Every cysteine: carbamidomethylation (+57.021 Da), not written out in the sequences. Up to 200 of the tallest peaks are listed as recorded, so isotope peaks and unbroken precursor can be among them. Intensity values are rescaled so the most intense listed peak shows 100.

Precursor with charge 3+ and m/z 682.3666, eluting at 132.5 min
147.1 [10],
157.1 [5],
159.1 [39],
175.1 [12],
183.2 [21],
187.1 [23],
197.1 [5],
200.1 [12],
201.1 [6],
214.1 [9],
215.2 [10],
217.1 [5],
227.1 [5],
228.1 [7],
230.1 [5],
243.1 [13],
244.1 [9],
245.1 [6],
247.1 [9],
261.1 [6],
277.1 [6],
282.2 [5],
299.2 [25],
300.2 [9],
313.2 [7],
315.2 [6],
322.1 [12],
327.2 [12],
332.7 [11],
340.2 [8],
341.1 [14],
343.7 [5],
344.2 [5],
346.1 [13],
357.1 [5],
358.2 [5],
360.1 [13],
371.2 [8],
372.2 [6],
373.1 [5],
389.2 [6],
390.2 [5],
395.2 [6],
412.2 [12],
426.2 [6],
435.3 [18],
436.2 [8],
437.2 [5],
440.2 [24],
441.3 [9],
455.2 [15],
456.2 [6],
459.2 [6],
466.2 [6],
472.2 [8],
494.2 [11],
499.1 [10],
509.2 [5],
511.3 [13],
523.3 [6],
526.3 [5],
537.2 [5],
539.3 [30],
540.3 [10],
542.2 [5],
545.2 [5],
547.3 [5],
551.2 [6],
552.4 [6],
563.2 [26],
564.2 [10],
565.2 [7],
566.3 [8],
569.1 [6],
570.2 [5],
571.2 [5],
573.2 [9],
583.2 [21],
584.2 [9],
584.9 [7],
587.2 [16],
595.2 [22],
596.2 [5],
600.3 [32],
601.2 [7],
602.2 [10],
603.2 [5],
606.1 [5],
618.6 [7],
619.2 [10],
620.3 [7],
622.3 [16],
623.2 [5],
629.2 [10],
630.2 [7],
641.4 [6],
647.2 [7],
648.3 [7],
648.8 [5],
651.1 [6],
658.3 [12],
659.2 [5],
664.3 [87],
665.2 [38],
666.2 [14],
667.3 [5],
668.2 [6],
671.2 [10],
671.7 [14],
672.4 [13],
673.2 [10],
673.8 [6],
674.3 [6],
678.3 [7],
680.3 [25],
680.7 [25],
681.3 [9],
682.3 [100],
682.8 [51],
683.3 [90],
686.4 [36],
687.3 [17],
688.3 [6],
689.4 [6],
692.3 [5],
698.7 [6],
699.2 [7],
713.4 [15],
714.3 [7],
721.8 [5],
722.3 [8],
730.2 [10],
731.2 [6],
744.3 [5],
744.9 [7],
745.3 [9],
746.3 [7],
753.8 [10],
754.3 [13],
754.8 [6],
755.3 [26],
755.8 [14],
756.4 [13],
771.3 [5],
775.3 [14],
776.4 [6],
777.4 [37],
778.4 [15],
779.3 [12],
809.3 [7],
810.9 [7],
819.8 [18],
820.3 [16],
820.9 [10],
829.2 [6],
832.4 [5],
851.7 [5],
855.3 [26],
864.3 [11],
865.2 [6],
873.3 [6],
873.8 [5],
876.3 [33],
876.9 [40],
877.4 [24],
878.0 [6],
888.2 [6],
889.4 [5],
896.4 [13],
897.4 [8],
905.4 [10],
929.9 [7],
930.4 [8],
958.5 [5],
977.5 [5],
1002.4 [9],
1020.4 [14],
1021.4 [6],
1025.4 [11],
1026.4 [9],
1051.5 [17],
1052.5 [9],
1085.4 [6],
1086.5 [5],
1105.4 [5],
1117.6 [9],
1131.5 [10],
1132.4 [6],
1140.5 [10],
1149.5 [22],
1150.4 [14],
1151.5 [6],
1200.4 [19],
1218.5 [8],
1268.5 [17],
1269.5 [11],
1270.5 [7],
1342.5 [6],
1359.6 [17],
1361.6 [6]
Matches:
#1 VGGILVM[Oxidation]PIEDQLTQIM[Oxidation]R, firm, 99%
Modified residues: oxidation on M7 and oxidation on M17 | Mass error: +4.0 ppm | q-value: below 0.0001 | Taxon: Mus musculus | Neutral mass: 2044.078 Da
What each peak is: y1+ (175.1); y2+ (322.1); y3+ (435.3); y4+ (563.2); y5+ (664.3); y6+ (777.4); y7+ (905.4); y8+ (1020.4); y9+ (1149.5); y11+ (1359.6); y11++ (680.3); y12++ (753.8); b3+ (214.1); b4+ (327.2); b5+ (440.2); b6+ (539.3); b7+ (686.4); b9+ (896.4); b10+ (1025.4); b11+ (1140.5); b12+ (1268.5); y4-H2O+ (545.2); y5-NH3+ (647.2); a4+ (299.2); a5+ (412.2); a7+ (658.3); b5+ 13C (441.3); b6+ 13C (540.3); y4+ 13C (564.2); y5+ 13C (665.2); b7+ 13C (687.3); y6+ 13C (778.4); b9+ 13C (897.4); y8+ 13C (1021.4); b10+ 13C (1026.4); y9+ 13C (1150.4); b12+ 13C (1269.5)

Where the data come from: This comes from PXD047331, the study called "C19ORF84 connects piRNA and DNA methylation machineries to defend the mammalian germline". In terms of species, the sample is from Mus musculus. For digestion, trypsin was used. Instrument: Orbitrap Fusion Lumos (fragmentation by HCD). Fragment m/z values are accurate only to about 0.5.